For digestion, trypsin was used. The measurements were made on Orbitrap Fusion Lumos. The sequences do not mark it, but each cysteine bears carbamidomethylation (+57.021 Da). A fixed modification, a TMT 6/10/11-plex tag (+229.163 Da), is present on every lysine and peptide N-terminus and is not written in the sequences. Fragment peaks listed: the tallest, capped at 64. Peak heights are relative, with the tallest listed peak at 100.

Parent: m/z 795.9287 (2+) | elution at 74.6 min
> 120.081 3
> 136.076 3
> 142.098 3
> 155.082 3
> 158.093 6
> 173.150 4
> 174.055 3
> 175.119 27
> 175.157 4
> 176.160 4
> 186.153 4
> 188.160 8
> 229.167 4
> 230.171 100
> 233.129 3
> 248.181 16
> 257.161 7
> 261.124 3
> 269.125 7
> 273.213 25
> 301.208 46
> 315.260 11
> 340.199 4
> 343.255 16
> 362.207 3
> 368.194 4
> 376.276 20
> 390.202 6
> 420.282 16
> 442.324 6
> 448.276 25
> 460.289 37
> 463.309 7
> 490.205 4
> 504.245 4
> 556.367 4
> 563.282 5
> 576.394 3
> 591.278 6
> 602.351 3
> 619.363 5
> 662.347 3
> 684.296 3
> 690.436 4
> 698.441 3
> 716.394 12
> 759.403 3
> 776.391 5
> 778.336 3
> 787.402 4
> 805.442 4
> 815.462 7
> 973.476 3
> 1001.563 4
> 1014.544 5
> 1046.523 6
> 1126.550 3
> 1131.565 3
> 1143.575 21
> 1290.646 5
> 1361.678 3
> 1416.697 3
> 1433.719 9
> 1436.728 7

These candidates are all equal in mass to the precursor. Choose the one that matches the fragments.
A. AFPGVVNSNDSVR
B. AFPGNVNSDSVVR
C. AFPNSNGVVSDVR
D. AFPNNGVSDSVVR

Result: B, AFPGNVNSDSVVR.

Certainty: 99%
Fragment annotation: imm(F) (120.081), internal PG (155.082), y1-NH3 (158.093), y1 (175.119), intact tag (230.171), y2-NH3 (257.161), internal PGN (269.125), a1 (273.213), b1 (301.208), internal PGNV (368.194), a2 (420.282), b2 (448.276), y4 (460.289), y11-H2O^2 (563.282), b4 (602.351), y6 (662.347), b5 (716.394), y7 (776.391), b6 (815.462), y10 (1046.523), y11-NH3 (1126.550), b9 (1131.565), y11 (1143.575), y12 (1290.646)